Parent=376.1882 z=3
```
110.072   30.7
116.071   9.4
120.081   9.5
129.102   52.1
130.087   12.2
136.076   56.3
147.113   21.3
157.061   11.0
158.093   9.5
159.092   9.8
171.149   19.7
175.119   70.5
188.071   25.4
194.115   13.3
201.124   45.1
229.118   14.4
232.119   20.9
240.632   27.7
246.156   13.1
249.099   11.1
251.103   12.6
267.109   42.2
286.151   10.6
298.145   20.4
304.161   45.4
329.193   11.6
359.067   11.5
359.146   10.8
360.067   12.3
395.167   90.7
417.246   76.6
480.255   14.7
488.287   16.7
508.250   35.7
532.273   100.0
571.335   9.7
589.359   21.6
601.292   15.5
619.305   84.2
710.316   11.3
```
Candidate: HEQISDLER (99%)
Share of listed intensity explained: 64%
Protein: Tripeptidyl-peptidase 2 (TPP2, P29144)
Residues the ladder does not order: H1-E2
Annotated peaks: 175.119 y1, 304.161 y2, 417.246 y3, 532.273 y4, 619.305 y5, 267.109 b2, 395.167 b3, 508.250 b4, 298.145 b5^2, 710.316 b6, 158.093 y1-NH3, 286.151 y2-H2O, 601.292 y5-H2O, 249.099 b2-H2O, 480.255 a4, 201.124 int. IS, 229.118 int. DL, 110.072 immonium H

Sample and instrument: Species sampled: Homo sapiens. Protease used: trypsin. Method used for fragmentation: HCD.